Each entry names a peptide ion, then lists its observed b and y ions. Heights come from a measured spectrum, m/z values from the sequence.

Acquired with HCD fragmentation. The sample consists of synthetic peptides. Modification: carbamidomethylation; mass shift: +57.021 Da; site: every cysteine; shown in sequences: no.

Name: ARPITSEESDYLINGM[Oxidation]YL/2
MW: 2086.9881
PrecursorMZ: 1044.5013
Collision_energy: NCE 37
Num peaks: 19
228.146 7 b2
295.165 19 y2
438.282 5 b4
442.201 4 y3
486.243 4 b9 2+
539.330 3 b5
543.757 3 b10 2+
625.288 3 b11 2+
626.362 2 b6
755.405 10 b7
823.905 7 b15 2+
884.447 11 b8
971.479 4 b9
1086.506 100 b10
1249.570 31 b11
1362.654 31 b12
1475.738 11 b13
1589.781 8 b14
1646.802 4 b15

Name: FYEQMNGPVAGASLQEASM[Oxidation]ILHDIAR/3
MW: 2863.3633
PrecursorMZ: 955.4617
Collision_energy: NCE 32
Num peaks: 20
175.119 41 y1
246.156 26 y2
311.139 100 b2
359.240 40 y3
440.182 44 b3
474.267 41 y4
611.326 77 y5
724.410 80 y6
864.441 30 y16 2+
899.959 85 y17 2+
998.020 43 y19 2+
1026.531 51 y20 2+
1071.562 31 y9
1083.552 40 y21 2+
1142.599 22 y10
1149.073 27 y22 2+
1271.641 48 y11
1399.700 29 y12
1599.816 20 y14
1727.875 41 y16

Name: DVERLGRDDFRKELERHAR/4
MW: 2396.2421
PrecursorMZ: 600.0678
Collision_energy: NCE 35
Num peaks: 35
175.119 39 y1
192.111 3 y3 2+
215.103 5 b2
246.156 4 y2
270.162 12 y4 2+
304.167 1 y7 3+
383.215 11 y3
391.225 23 y6 2+
413.730 9 b7 2+
447.921 100 y10 3+
455.746 2 y7 2+
471.244 40 b8 2+
486.264 43 y11 3+
496.595 2 b12 3+
500.246 2 b4
519.794 5 y8 2+
524.606 6 y12 3+
528.757 31 b9 2+
539.316 2 y4
577.304 3 b14 3+
613.330 3 b5
620.318 3 b15 3+
633.342 7 y15 3+
668.359 2 y5
671.379 16 y10 2+
718.038 3 b17 3+
728.390 2 y17 3+
728.892 9 y11 2+
741.717 5 b18 3+
781.443 4 y6
786.406 3 y12 2+
808.911 2 b13 2+
826.453 3 b7
941.480 4 b8
1056.507 2 b9

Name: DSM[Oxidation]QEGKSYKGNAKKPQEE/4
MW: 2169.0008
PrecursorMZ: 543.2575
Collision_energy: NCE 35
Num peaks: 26
148.060 100 y1
203.066 71 b2
277.103 5 y2
315.166 3 y8 3+
350.102 5 b3
379.706 3 y6 2+
415.224 5 y7 2+
431.226 4 y11 3+
460.237 6 y12 3+
478.160 4 b4
500.757 17 y9 2+
502.214 18 y4
521.942 18 y14 3+
564.804 15 y10 2+
564.957 17 y15 3+
589.289 4 b16 3+
607.643 30 y16 3+
630.309 19 y5
631.976 4 b17 3+
656.655 56 y17 3+
674.990 18 b18 3+
685.665 30 y18 3+
689.852 24 y12 2+
758.404 7 y6
782.410 10 y14 2+
846.931 8 y15 2+